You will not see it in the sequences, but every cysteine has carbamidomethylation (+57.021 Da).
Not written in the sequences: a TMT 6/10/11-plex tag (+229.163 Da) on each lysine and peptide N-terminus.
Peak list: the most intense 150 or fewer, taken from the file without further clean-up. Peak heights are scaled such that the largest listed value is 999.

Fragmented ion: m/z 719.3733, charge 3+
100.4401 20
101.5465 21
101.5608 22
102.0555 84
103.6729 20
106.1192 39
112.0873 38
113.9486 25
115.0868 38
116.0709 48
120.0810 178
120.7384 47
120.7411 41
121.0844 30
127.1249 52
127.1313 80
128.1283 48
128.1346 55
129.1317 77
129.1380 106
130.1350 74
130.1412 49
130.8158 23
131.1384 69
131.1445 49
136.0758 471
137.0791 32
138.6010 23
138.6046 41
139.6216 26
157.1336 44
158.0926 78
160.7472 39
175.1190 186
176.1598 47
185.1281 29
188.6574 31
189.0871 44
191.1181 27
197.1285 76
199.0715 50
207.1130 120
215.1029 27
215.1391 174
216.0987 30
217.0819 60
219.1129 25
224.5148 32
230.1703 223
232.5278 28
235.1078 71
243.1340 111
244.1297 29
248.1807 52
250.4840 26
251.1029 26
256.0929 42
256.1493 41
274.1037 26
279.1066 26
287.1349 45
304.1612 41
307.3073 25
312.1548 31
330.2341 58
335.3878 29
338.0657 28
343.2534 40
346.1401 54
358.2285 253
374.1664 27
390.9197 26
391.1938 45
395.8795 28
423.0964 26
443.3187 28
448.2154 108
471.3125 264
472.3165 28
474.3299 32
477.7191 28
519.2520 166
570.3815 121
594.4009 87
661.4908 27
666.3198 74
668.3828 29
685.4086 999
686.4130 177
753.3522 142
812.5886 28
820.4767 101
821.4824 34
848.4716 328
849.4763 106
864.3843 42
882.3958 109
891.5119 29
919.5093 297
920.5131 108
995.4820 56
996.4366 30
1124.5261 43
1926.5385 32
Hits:
* QLVDYAIELESFAGSER, probability 99%
Chemical formula: C93[13C]4H151N22[15N]O32 | Calculated monoisotopic mass: 2155.1000 Da | Precursor error: -0.9 ppm | Matched intensity: 82% | Backbone bonds with an ion: 16 of 16 | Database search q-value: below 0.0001 | Protein: Elongator complex protein 4 (Elp4, Q9VMQ7) | Residues: 341-357 | Organism: Drosophila melanogaster | Neutral mass: 2155.098 Da | Residues the ladder does not order: none
Labelled peaks:
  102.0555 imm. E
  112.0873 imm. R-NH3
  120.0810 imm. F
  121.0844 imm. F isotope
  127.1249 tag reporter
  127.1313 tag reporter
  128.1283 tag reporter
  128.1346 tag reporter
  129.1317 tag reporter
  129.1380 tag reporter
  130.1350 tag reporter
  130.1412 tag reporter
  131.1384 tag reporter
  131.1445 tag reporter
  136.0758 imm. Y
  137.0791 imm. Y isotope
  157.1336 int. AI-CO
  158.0926 y1-NH3
  175.1190 y1
  185.1281 int. AI
  189.0871 int. ES-CO
  191.1181 int. FA-CO
  199.0715 int. ES-H2O
  207.1130 int. YA-CO
  215.1029 int. VD
  215.1391 int. IE-CO
  216.0987 y4-NH3++
  217.0819 int. ES
  219.1129 int. FA
  230.1703 cleaved tag
  235.1078 int. YA
  243.1340 int. IE
  256.0929 int. GSE-H2O
  274.1037 int. GSE
  287.1349 y2-NH3
  304.1612 y2
  330.2341 a1
  358.2285 b1
  374.1664 y3-NH3
  391.1938 y3
  443.3187 a2
  448.2154 y4
  471.3125 b2
  472.3165 b2 isotope
  519.2520 y5
  570.3815 b3
  666.3198 y6
  668.3828 b4-NH3
  685.4086 b4
  686.4130 b4 isotope
  753.3522 y7
  820.4767 a5
  821.4824 a5 isotope
  848.4716 b5
  849.4763 b5 isotope
  864.3843 y8-H2O
  882.3958 y8
  891.5119 a6
  919.5093 b6
  920.5131 b6 isotope
  995.4820 y9
  1124.5261 y10

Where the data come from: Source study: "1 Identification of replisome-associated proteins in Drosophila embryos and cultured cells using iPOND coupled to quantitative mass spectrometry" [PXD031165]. The origin of the sample is Drosophila melanogaster. EdU pulse (about 10 min) or thymidine chase (30 min), formaldehyde fixation, click biotinylation, streptavidin capture; trypsin digestion, TMT10plex labelling, MudPIT LC-MS/MS on Exploris 480 (embryos) or Q Exactive HF (S2 cells), Proteome Discoverer search results. The sample: material: whole embryos; time: 3-5 h after egg laying (post-MZT); extract: iPOND streptavidin pull-down of EdU-labelled nascent chromatin; multiplexed conditions: EdU pulse and thymidine chase replicates. The digestion used trypsin. Fragment ions were generated by HCD.